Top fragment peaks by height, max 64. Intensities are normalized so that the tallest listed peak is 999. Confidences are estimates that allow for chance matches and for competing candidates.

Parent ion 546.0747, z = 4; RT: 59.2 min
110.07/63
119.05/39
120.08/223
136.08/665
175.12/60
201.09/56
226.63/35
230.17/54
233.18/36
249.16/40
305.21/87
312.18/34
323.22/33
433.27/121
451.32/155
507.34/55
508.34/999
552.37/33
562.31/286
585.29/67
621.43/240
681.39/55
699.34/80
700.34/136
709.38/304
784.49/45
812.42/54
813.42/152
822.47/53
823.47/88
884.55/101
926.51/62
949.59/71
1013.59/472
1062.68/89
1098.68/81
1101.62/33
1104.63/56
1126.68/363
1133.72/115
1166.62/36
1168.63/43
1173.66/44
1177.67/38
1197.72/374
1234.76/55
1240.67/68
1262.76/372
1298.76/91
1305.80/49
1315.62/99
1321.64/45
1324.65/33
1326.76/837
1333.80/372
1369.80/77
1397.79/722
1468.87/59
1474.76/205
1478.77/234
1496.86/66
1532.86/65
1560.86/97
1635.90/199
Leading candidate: (+304.21)-M(+15.99)K(+304.21)EIAEAYLGK(+304.21) - very high, 99%
Modified residues: a TMTpro tag on the N-terminus, oxidation on M1, a TMTpro tag on K2 and a TMTpro tag on K11
Monoisotopic mass: 2180.2697 Da
Precursor error: +0.0 ppm
Share of listed intensity explained: 66%
Backbone bonds with an ion: 9 of 10
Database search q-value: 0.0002
Measured neutral mass: 2180.270 Da
Marked peaks: 136.08 = imm. Y; 201.09 = internal AE; 305.21 = tag ion; 451.32 = y1+; 508.34 = y2+; 621.43 = y3+; 784.49 = y4+; 884.55 = b2+; 949.59 = b3-CH4SO+; 1013.59 = b3+; 1062.68 = b4-CH4SO+; 1098.68 = a4+; 1126.68 = b4+; 1133.72 = b5-CH4SO+; 1197.72 = b5+; 1262.76 = b6-CH4SO+; 1298.76 = a6+; 1326.76 = b6+; 1333.80 = b7-CH4SO+; 1369.80 = a7+; 1397.79 = b7+; 1496.86 = b8-CH4SO+; 1532.86 = a8+; 1560.86 = b8+

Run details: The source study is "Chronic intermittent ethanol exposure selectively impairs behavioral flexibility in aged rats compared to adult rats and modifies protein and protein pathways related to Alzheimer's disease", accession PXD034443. Taxon: Rattus norvegicus. Sample details: material: hippocampus; time: aged (70 weeks old at start); tmt mix: ethanol gavage and water gavage rats; fraction: 8. Digestion of the proteins employed trypsin. The mass spectrometer was Q Exactive HF.